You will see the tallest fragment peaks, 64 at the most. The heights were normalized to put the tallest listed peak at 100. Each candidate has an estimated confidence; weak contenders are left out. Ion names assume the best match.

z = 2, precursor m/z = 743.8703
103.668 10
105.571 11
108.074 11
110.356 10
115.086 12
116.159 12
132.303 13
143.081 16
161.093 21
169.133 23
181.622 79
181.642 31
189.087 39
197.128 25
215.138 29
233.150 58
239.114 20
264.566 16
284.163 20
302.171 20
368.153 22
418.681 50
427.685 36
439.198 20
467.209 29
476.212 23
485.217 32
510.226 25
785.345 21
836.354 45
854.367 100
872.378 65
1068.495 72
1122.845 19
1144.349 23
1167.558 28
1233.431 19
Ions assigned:
| m/z | ion |
|---|---|
| 854.367 | b9-H2O |
| 1068.495 | b11 |
| 872.378 | b9 |
| 233.150 | y2 |
| 189.087 | int(ST) |
| 427.685 | b9-H2O 2+ |
| 485.217 | b10 2+ |
| 215.138 | y2-H2O |
| 1167.558 | b12 |
| 197.128 | int(PV) |
| 510.226 | b5 |
| 169.133 | int(PV-CO) |
| 476.212 | b10-H2O 2+ |
| 368.153 | b3 |
| 161.093 | int(ST-CO) |
| 785.345 | b8 |
| 439.198 | b4 |
| 239.114 | b2 |
| 302.171 | y3-H2O |
| 143.081 | int(AA) |
| 115.086 | int(AA-CO) |
Peptide: THEAASSTSPVVSTL
How sure: secure, 99%
Intensity explained: 64% | Order taken from the database: T1-H2, S6-T8, T14-L15

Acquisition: The analysed material came from Arabidopsis thaliana. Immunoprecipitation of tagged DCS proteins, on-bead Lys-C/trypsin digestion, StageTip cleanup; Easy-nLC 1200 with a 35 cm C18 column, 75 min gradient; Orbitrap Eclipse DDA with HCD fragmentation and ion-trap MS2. Conditions of this sample: genotype: DCS1 overexpression (YFP tag); treatment: immunoprecipitation bait DCS1 (YFP tag). The proteins had been digested by trypsin. These are HCD spectra.